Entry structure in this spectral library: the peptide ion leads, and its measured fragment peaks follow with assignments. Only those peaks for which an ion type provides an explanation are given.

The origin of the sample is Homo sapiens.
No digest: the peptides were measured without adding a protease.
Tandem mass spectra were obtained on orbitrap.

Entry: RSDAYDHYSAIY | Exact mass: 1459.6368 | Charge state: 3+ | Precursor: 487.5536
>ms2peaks
1077.435; 1.00 <b9-H2O>
845.352; 0.85 <b7>
136.076; 0.62 <imm Y>
1095.448; 0.53 <b9>
182.081; 0.47 <y1>
708.293; 0.45 <b6>
1148.474; 0.35 <b10-H2O>
1008.415; 0.24 <b8>
1166.492; 0.22 <b10>
110.071; 0.21 <imm H>
817.360; 0.20 <a7>
1460.641; 0.19 <p>
980.418; 0.10 <a8>
1067.448; 0.05 <a9>
359.168; 0.03 <b3>
593.267; 0.03 <b5>
827.347; 0.02 <b7-H2O>
495.709; 0.02 <b8-H2O^2+>
414.174; 0.02 <b7-H2O^2+>
Certainty: secure